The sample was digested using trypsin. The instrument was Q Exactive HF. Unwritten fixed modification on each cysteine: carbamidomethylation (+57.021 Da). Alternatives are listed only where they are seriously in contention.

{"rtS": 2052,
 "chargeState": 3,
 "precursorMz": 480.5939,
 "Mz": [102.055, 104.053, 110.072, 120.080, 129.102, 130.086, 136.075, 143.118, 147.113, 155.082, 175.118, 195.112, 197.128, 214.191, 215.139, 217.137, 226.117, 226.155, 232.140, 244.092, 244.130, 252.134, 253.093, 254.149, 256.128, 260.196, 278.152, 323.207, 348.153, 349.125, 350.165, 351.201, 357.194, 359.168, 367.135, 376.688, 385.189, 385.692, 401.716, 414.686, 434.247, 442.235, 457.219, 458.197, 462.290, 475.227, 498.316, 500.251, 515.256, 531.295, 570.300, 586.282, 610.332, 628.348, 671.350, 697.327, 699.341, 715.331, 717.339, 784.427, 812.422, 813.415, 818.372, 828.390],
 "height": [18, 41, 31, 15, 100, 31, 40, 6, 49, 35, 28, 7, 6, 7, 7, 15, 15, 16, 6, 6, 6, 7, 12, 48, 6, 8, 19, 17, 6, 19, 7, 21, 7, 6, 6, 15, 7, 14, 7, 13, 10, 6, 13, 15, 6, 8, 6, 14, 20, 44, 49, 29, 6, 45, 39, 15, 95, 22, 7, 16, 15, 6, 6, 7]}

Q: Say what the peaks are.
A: y1+ +K (147.113) | y2+ +M (278.152) | y4+ +GV (434.247) | y5+ +P (531.295) | y6+ +P (628.348) | b5+ (570.300) | b6+ +E (699.341) | b7+ +L (812.422) | y1-H2O+ (129.102) | y1-NH3+ (130.086) | a6+ (671.350) | a7+ (784.427) | int PPG (252.134) | int PGV (254.149) | int PPGV (351.201) | int PGVM (385.189) | int RGDE (458.197) | imm. E (102.055) | imm. M (104.053)

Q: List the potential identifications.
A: LQRGDELPPGVMK (confidence 99%)

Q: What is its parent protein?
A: DNA-directed RNA polymerase subunit beta (rpoB, A0A1I7NCW8, Hyphomicrobium facile), residues 1057 to 1069; it is shared, with other genes numbering 1.